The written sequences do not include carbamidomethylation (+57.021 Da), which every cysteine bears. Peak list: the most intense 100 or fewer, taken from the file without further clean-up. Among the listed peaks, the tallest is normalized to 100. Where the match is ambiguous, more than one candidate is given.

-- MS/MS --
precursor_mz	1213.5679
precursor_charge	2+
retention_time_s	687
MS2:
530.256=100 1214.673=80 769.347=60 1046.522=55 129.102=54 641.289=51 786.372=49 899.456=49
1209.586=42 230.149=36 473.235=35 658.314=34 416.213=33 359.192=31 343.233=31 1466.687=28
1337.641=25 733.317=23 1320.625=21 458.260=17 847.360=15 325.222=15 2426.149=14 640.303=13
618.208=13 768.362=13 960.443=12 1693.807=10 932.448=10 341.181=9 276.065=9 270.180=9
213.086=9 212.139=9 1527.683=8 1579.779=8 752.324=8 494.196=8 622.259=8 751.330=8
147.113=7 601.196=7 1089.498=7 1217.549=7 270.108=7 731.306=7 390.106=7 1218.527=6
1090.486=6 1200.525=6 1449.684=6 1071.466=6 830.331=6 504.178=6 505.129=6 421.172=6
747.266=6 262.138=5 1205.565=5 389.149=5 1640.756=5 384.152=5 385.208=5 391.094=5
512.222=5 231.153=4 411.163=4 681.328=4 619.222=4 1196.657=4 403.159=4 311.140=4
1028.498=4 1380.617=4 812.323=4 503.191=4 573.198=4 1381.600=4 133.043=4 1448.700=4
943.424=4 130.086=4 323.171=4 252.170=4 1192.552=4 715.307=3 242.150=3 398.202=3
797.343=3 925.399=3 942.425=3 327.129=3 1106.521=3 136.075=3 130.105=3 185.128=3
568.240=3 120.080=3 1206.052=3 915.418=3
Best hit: TKIDCDNLEQYFIQQGGGPDK
Certainty: near certain
Monoisotopic mass: 2425.1220 Da | Mass error: -0.3 ppm | Share of listed intensity explained: 79% | Bonds covered: 18 of 20 | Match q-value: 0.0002 | Neutral mass: 2425.121 Da | Residues whose order the peaks leave open: T1-K2, C5-D6
Ion assignments:
  120.080 immonium F
  129.102 y1-18
  130.086 y1-17
  130.105 y1-18 13C
  133.043 immonium C(cam)
  136.075 immonium Y
  147.113 y1
  212.139 b2-18
  213.086 int(PD)
  230.149 b2
  231.153 b2 13C
  242.150 int(IQ)
  262.138 y2
  270.108 int(GPD)
  276.065 int(DC)
  311.140 int(YF)
  325.222 b3-18
  327.129 int(GGPD)
  341.181 y3-18
  343.233 b3
  359.192 y3
  389.149 int(IDC)
  390.106 int(CDN)
  391.094 int(DCD)
  398.202 y4-18
  403.159 int(EQY-18)
  416.213 y4
  421.172 int(EQY)
  458.260 b4
  473.235 y5
  503.191 int(CDNL)
  504.178 int(IDCD)
  530.256 y6
  568.240 int(EQYF)
  640.303 y7-18
  641.289 y7-17
  658.314 y7
  715.307 b6-18
  733.317 b6
  768.362 y8-18
  769.347 y8-17
  786.372 y8
  830.331 b7-17
  847.360 b7
  899.456 y9
  932.448 a8
  942.425 b8-18
  943.424 b8-17
  960.443 b8
  1046.522 y10
  1071.466 b9-18
  1090.486 y19-17^2
  1192.552 y11-17
  1200.525 b10-17
  1209.586 y11
  1217.549 b10
  1320.625 y12-17
  1337.641 y12
  1380.617 b11
  1466.687 y13
  1527.683 b12
  1579.779 y14
  1640.756 b13
  1693.807 y15

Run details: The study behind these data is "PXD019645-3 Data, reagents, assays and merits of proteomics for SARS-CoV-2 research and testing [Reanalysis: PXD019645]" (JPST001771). Sample conditions: material: cells. The digest was prepared with trypsin. Spectrometer: Orbitrap Fusion Lumos.